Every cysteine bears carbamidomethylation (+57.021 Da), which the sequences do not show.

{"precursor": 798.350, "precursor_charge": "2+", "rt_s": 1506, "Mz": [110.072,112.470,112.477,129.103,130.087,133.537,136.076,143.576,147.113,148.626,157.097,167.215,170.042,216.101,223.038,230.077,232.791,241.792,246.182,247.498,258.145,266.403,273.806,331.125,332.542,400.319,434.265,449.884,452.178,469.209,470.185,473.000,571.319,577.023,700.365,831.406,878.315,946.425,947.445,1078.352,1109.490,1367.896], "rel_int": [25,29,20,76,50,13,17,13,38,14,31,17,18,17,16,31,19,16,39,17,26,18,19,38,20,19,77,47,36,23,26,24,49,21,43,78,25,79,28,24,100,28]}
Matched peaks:
147.113: y1
246.182: y2
434.265: y4
571.319: y5
700.365: y6
831.406: y7
946.425: y8
1109.490: y9
157.097: b2
258.145: b3
130.087: y1-NH3
469.209: b5-H2O
470.185: b5-NH3
129.103: a2
230.077: int ND
331.125: int TND
110.072: immonium H
136.076: immonium Y
Suggested sequence: VGTNDYDMEHSTVK
Probability: 90%
Molecular formula: C66H102N18O26S
Intensity explained: 62%
Backbone bonds with an ion: 10 of 13
From protein: Zinc finger and BTB domain-containing protein 18 (ZBTB18, Q99592)
Measured neutral mass: 1594.685 Da
Order not shown by the fragments: V1-G2, N4-D5, S11-T12

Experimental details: Taxonomy: Homo sapiens. The peptide ions were fragmented by HCD.